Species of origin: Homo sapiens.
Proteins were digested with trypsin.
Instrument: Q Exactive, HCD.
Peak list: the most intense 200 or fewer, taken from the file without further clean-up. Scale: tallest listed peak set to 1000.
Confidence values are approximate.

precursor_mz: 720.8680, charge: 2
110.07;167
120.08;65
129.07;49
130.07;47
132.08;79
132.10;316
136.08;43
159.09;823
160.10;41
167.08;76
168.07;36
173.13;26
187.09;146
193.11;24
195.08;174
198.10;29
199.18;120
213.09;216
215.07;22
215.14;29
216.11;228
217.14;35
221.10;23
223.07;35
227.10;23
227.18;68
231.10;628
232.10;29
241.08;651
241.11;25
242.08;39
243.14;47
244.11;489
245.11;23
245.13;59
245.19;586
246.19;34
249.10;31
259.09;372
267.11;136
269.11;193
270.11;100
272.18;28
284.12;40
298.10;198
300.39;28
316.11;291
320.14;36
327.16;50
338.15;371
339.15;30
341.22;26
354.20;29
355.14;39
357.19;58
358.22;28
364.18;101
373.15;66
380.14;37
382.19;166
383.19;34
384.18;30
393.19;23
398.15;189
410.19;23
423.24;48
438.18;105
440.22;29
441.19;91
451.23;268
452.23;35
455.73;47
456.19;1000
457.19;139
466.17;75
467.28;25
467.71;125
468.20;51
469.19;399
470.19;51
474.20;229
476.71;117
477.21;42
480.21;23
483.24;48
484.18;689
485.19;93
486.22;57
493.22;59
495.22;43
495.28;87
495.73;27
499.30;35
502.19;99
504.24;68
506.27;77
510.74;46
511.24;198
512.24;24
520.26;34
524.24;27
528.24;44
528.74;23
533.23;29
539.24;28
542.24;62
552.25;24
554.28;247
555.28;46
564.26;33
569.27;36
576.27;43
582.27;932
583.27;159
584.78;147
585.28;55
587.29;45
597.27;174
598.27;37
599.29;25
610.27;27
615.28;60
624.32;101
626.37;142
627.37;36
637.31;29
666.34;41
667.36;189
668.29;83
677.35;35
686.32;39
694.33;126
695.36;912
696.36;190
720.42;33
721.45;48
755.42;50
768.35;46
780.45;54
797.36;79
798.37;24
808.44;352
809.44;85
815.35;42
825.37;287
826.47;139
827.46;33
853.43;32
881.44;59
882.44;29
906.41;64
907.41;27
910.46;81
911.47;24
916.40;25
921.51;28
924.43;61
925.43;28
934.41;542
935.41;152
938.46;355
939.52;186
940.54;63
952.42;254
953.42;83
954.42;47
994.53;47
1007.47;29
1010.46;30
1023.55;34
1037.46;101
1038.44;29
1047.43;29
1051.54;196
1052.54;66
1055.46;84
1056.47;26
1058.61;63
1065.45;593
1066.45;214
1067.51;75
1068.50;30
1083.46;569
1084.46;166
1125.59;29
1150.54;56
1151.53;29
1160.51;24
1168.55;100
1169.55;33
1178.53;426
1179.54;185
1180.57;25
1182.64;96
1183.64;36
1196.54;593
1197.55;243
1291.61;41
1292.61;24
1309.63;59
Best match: EEGWLAEHMLIL
How sure: firm
Modifications: none
Molecular formula: C66H101N15O19S
Theoretical neutral mass: 1439.7119 Da
Matched intensity: 59%
Bond coverage: 10 of 11
Protein: Phosphoenolpyruvate carboxykinase, cytosolic [GTP] (PCK1, P35558)
Measured neutral mass: 1439.721 Da
Peptide ends: one end was not made by the enzyme
Order not fixed by the main ion series: none
Annotated peaks:
110.07 immonium H
132.10 y1
159.09 immonium W
160.10 immonium W M+1
216.11 internal GW-CO
217.14 internal ML-CO
227.18 y2-H2O
231.10 a2
232.10 a2 M+1
241.08 b2-H2O
242.08 b2-H2O M+1
244.11 internal GW
245.11 internal GW M+1
245.13 internal ML
245.19 y2
246.19 y2 M+1
249.10 internal EH-H2O
259.09 b2
267.11 internal EH
269.11 internal HM
298.10 b3-H2O
316.11 b3
320.14 internal AEH-H2O
338.15 internal AEH
339.15 internal AEH M+1
357.19 internal GWL
358.22 internal MLI
373.15 internal EGW
380.14 internal EHM-H2O
382.19 internal HML
383.19 internal HML M+1
398.15 internal EHM
451.23 internal LAEH
452.23 internal LAEH M+1
467.71 b8-H2O²⁺
469.19 internal AEHM
470.19 internal AEHM M+1
474.20 a4
476.71 b8²⁺
477.21 b8²⁺ M+1
484.18 b4-H2O
485.19 b4-H2O M+1
495.28 internal HMLI
502.19 b4
511.24 internal EHML
512.24 internal EHML M+1
533.23 b9-H2O²⁺
542.24 b9²⁺
587.29 a5
597.27 b5-H2O
598.27 b5-H2O M+1
615.28 b5
626.37 y5
627.37 y5 M+1
686.32 b6
755.42 y6
808.44 y7-H2O
809.44 y7-H2O M+1
815.35 b7
924.43 a8
925.43 a8 M+1
934.41 b8-H2O
935.41 b8-H2O M+1
952.42 b8
953.42 b8 M+1
954.42 b8 M+2
1055.46 a9
1056.47 a9 M+1
1065.45 b9-H2O
1066.45 b9-H2O M+1
1083.46 b9
1084.46 b9 M+1
1168.55 a10
1169.55 a10 M+1
1178.53 b10-H2O
1179.54 b10-H2O M+1
1182.64 y10
1183.64 y10 M+1
1196.54 b10
1197.55 b10 M+1
1291.61 b11-H2O
1292.61 b11-H2O M+1
1309.63 b11